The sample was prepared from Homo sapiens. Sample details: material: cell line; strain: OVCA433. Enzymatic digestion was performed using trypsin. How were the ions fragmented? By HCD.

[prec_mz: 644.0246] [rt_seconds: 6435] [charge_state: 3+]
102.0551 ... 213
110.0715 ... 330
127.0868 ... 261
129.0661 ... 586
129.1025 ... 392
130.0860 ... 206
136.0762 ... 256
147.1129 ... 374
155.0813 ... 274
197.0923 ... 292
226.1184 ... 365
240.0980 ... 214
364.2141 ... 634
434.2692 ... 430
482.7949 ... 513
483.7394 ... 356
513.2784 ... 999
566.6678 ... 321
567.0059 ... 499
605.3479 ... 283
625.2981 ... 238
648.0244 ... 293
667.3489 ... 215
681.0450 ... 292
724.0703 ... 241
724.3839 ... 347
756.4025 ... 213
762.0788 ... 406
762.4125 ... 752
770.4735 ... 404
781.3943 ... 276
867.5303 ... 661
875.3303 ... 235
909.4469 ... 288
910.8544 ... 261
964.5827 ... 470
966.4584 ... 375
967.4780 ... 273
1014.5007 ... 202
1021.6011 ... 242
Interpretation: RQLDPGGGQGPPPVTLAAAK (probable, 90%)
Modified residues: none; Calculated mass: 1929.0432 Da; Mass error: +4.5 ppm; Explained intensity: 46%; Bonds covered: 9 of 19; Protein: Integrin alpha-3 (ITGA3, P26006); Residues: 875-894; Species: Homo sapiens; Residues whose order the peaks leave open: R1-D4, P5-G6, P13-A19
Identified fragments:
mz,ion
127.0868,int(PG-28)
129.1025,y1-18
130.0860,y1-17
147.1129,y1
155.0813,int(PG)
434.2692,y9^2
482.7949,y10^2
483.7394,b10^2
513.2784,b4
667.3489,b6
724.3839,b7
770.4735,y8
781.3943,b8
867.5303,y9
909.4469,b9
964.5827,y10
1021.6011,y11